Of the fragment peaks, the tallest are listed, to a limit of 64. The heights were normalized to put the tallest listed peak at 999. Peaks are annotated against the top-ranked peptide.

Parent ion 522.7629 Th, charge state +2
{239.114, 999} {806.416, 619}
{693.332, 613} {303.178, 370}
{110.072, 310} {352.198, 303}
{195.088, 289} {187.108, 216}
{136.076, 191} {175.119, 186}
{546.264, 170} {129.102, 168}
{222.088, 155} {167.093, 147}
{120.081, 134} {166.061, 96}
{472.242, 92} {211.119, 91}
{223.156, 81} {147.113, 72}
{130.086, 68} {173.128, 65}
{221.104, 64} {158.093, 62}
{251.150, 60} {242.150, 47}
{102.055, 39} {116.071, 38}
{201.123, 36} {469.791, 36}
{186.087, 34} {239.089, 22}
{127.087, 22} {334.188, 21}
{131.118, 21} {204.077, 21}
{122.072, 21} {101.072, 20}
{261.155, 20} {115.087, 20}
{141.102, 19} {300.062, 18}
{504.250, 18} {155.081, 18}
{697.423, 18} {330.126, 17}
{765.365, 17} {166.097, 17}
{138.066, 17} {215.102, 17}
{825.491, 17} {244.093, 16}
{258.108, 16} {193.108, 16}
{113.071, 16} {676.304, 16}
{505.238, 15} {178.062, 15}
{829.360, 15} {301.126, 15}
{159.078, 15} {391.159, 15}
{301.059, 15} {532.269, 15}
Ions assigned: imm(H) (110.072), imm(F) (120.081), y1-NH3 (158.093), y1 (175.119), a2 (211.119), b2-H2O (221.104), HI-CO internal (223.156), b2 (239.114), GAD internal (244.093), HI internal (251.150), y3 (303.178), b3-H2O (334.188), b3 (352.198), FGAD internal (391.159), y9^2 (472.242), y6 (546.264), y7-NH3 (676.304), y7 (693.332), y8 (806.416)
Best candidate: THIFGADGAR
Estimated confidence: 99%
Alternative assignments: none
Mods: none
Bonds covered: 6 of 9
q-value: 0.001
Source protein: Iron-sulfur cluster transfer protein NUBPL (NUBPL, Q8TB37)
Position in protein: 251-260
Taxon: Homo sapiens
Precursor neutral mass: 1043.511 Da
Residues the ladder does not order: G5-D7, G8-A9

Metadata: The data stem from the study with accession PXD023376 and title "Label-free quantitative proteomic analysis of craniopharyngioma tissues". The sample under study is from Homo sapiens. Sample details: material: tumor tissue; clinical group: adamantinomatous craniopharyngioma. The proteins underwent trypsin digestion. How were the spectra acquired? On Q Exactive Plus, using HCD.